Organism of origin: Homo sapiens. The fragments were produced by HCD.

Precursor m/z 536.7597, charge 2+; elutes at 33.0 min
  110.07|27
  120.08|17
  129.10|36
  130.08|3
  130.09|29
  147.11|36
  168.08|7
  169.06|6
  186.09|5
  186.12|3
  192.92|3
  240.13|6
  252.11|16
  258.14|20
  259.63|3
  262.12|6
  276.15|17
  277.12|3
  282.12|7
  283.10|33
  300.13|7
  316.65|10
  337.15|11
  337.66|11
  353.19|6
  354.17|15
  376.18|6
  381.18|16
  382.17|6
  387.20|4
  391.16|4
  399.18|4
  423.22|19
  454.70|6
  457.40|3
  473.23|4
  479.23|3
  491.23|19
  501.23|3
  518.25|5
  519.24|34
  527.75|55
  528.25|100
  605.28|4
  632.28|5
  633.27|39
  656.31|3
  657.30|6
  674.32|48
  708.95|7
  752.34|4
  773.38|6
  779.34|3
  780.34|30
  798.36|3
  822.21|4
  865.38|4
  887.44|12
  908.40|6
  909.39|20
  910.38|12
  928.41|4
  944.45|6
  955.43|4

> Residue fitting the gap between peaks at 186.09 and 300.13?
Delta = 114.04; match: asparagine (N) (residue mass 114.04).

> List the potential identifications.
- QGNVHNFEK: 99%

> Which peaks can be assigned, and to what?
110.07 [imm(H)], 120.08 [imm(F)], 129.10 [y1-H2O], 130.09 [y1-NH3], 147.11 [y1], 168.08 [b2-H2O], 169.06 [b2-NH3], 186.09 [b2], 252.11 [HN internal], 258.14 [y2-H2O], 259.63 [b5-H2O(2+)], 262.12 [NF internal], 276.15 [y2], 277.12 [FE internal], 282.12 [b3-H2O], 283.10 [b3-NH3], 300.13 [b3], 316.65 [b6-H2O(2+)], 337.66 [y5(2+)], 381.18 [b4-H2O], 382.17 [b4-NH3], 387.20 [y6(2+)], 391.16 [NFE internal], 399.18 [HNF internal], 423.22 [y3], 454.70 [b8-H2O(2+)], 518.25 [b5-H2O], 519.24 [b5-NH3], 527.75 [precursor-H2O(2+)], 528.25 [precursor-NH3(2+)], 632.28 [b6-H2O], 633.27 [b6-NH3], 656.31 [y5-H2O], 657.30 [y5-NH3], 674.32 [y5], 780.34 [b7-NH3], 887.44 [y7], 908.40 [b8-H2O], 909.39 [b8-NH3], 944.45 [y8]

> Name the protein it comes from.
U5 small nuclear ribonucleoprotein 40 kDa protein (SNRNP40, Q96DI7), residues 278 to 286.

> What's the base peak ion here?
You are looking at precursor-NH3(2+) at m/z 528.25, which corresponds to the whole peptide after loss of ammonia.